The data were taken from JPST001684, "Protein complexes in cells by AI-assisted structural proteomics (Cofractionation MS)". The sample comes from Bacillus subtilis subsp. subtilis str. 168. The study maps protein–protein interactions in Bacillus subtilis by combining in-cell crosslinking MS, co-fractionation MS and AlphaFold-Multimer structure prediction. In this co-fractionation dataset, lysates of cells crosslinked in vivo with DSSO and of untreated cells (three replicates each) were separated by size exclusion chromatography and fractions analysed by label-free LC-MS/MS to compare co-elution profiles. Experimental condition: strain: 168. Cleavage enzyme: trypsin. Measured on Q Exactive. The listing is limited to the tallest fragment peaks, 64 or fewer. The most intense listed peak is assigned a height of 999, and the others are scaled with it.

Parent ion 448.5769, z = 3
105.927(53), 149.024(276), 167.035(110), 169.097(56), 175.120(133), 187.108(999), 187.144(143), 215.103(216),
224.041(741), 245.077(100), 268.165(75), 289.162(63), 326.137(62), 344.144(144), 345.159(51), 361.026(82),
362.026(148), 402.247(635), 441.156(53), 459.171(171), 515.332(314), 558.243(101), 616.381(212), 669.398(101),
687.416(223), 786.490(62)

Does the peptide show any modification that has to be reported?
No, nothing to report.

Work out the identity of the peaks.
| m/z | ion |
|---|---|
| 175.120 | y1+ |
| 289.162 | y2+ |
| 402.247 | y3+ |
| 515.332 | y4+ |
| 616.381 | y5+ |
| 687.416 | y6+ |
| 786.490 | y7+ |
| 215.103 | b2+ |
| 344.144 | b3+ |
| 459.171 | b4+ |
| 558.243 | b5+ |
| 326.137 | b3-H2O+ |
| 187.108 | a2+ |
| 245.077 | internal ED |

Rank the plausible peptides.
  DVEDVVATILNR (confidence 0.99)

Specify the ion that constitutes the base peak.
The peak at m/z 187.108 belongs to a2+, i.e. the first 2 residues (DV), charge 1+, minus CO.